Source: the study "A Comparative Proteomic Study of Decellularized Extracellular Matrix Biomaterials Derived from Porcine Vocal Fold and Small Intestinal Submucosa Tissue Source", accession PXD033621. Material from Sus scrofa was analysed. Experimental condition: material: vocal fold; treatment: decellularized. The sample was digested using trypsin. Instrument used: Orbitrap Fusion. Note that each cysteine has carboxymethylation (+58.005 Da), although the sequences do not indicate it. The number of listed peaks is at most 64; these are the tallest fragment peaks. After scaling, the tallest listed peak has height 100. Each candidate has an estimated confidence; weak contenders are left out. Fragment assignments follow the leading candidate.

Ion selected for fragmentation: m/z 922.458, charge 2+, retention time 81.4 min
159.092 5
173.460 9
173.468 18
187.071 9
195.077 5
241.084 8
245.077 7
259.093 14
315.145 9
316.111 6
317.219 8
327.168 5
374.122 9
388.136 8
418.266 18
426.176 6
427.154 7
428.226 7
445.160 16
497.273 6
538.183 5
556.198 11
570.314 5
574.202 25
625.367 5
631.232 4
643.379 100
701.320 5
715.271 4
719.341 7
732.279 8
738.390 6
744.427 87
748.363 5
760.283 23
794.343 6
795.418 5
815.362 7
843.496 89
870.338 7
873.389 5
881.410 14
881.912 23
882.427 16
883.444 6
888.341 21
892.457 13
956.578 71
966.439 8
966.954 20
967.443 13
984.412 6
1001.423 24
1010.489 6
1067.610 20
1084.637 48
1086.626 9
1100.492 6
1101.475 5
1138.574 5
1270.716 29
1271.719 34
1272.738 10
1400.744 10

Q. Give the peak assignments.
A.
- 317.22: y3+
- 418.27: y4+
- 643.38: y6+
- 744.43: y7+
- 843.50: y8+
- 956.58: y9+
- 1084.64: y10+
- 1270.72: y11+
- 187.07: b2+
- 316.11: b3+
- 445.16: b4+
- 574.20: b5+
- 760.28: b6+
- 888.34: b7+
- 1001.42: b8+
- 1100.49: b9+
- 625.37: y6-H2O+
- 1067.61: y10-NH3+
- 241.08: int(EE-H2O)
- 245.08: int(DE)
- 259.09: int(EE)
- 315.15: int(WQ)
- 327.17: int(TPQ)
- 374.12: int(DEE)
- 388.14: int(EEE)
- 497.27: int(PQTGL)
- 159.09: immonium W
- 1271.72: y11+ isotope

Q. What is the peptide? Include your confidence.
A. ADEEEWQIVTPQTGLK
Chance of being right: 0.99
Close rivals: n/a

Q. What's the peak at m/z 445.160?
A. m/z 445.160 is labelled b4+, which refers to the first 4 residues (ADEE), charge 1+.